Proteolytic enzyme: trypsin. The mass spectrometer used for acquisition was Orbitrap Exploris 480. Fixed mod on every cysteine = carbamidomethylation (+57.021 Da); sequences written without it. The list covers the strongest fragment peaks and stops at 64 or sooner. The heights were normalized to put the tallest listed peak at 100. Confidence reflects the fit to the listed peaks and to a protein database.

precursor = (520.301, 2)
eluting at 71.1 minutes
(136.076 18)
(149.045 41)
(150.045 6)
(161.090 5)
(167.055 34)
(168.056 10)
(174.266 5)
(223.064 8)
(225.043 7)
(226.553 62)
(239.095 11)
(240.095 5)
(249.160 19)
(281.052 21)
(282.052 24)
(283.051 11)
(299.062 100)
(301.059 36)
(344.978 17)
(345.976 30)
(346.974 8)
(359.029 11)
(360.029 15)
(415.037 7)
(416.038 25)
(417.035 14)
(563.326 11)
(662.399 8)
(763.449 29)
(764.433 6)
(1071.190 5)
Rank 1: YLTVAAVFR (moderate, 80%)
Precursor neutral mass: 1038.587 Da
What each peak is:
136.08,Imm-Y
249.16,a2+
563.33,y5+
662.40,y6+
763.45,y7+